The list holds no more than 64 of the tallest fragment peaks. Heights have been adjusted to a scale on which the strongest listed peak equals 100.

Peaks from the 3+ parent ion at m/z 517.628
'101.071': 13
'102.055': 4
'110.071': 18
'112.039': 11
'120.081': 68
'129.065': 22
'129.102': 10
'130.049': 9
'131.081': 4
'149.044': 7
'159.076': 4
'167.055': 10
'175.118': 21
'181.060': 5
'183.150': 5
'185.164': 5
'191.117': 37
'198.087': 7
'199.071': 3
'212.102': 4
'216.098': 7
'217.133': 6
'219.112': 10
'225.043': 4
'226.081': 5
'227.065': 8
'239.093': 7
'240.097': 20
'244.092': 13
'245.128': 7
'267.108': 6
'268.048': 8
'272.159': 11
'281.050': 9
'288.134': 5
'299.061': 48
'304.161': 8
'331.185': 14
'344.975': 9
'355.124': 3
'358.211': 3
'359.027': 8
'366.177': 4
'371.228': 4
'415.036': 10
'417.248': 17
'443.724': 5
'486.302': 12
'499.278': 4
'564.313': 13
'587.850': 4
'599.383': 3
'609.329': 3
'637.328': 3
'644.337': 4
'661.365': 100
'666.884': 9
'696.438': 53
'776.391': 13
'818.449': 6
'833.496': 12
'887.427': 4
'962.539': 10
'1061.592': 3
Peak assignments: immonium F 120.081, y6 696.438, a2 191.117, y1 175.118, immonium H 110.071, y7(2+) 417.248, y7 833.496, y4 486.302, internal SAL 272.159, y8 962.539, b2 219.112, y12(2+) 666.884, b3-H2O 288.134, internal VEH 366.177, internal SALV 371.228, immonium E 102.055, y10(2+) 587.850, y5 599.383
Likeliest peptide: AFSALVEHPLPTLR - confident, 99%
Share of listed intensity explained: 38% | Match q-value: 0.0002 | Neutral mass: 1549.862 Da | Stretches of unproven order: A1-F2, S3-A4, L5-V6, P11-L13

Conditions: Peptides were generated by digestion with trypsin. Measured on Q Exactive HF.